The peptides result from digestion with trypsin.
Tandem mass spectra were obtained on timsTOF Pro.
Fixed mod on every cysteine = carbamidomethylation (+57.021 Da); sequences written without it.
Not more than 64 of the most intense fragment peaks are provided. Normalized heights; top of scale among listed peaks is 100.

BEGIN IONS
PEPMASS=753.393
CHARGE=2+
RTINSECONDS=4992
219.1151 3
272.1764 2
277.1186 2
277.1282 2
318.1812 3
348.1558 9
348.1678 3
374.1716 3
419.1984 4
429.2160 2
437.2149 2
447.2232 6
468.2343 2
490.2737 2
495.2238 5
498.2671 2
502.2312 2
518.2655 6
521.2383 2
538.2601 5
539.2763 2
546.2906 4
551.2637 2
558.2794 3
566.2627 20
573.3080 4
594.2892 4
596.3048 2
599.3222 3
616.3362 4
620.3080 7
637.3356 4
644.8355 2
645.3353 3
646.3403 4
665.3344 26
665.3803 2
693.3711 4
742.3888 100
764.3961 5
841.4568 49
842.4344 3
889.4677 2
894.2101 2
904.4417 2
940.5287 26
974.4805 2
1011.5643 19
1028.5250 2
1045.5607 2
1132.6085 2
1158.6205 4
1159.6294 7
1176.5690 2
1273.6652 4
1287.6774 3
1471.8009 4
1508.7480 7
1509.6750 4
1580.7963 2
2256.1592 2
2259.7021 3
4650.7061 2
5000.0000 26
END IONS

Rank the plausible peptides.
AFEFAVVPFPEPR, probability 99%

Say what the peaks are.
219.1151 → b2
272.1764 → y2
277.1186 → internal FE
318.1812 → internal FAV
348.1558 → b3
374.1716 → internal FPE
447.2232 → internal EFAV
495.2238 → b4
498.2671 → y4
566.2627 → b5
637.3356 → a6
645.3353 → y5
665.3344 → b6
742.3888 → y6
764.3961 → b7
841.4568 → y7
940.5287 → y8
1011.5643 → y9
1158.6205 → y10
1287.6774 → y11

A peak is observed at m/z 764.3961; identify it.
The peak at m/z 764.3961 is b7: the first 7 residues (AFEFAVV), charge 1+.